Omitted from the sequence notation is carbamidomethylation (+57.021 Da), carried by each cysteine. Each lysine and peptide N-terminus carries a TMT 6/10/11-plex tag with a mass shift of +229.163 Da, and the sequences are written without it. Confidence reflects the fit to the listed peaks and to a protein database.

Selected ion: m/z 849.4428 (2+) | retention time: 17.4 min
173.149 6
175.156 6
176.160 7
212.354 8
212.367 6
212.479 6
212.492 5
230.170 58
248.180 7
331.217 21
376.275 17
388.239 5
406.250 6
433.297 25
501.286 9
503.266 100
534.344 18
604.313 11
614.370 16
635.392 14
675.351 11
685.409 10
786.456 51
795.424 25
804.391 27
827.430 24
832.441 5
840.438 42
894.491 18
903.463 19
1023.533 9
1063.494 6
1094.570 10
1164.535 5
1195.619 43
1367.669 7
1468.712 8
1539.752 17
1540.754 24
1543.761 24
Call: TGDTAEVCTTGK - confident
Monoisotopic mass: 1696.8707 Da
Precursor error: +0.2 ppm
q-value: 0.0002
Protein: Diaminopimelate epimerase (dapF, A0A6P1ZCQ3)
Position in protein: 223-234
Protein's organism: Oceanidesulfovibrio marinus
Annotated peaks: 376.275 is y1, 433.297 is y2, 534.344 is y3, 635.392 is y4, 795.424 is y5, 894.491 is y6, 1023.533 is y7, 1094.570 is y8, 1195.619 is y9, 1367.669 is y11, 331.217 is b1, 388.239 is b2, 503.266 is b3, 604.313 is b4, 675.351 is b5, 804.391 is b6, 903.463 is b7, 1063.494 is b8, 1164.535 is b9, 840.438 is prec-H2O++, 230.170 is tag ion

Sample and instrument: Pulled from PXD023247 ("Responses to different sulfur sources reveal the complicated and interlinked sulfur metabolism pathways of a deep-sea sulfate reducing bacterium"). organism=Oceanidesulfovibrio marinus. Sample conditions: run type: fraction series; strain: CS1; material: cells. The peptides result from digestion with trypsin. Instrument: Q Exactive Plus; fragmentation: HCD.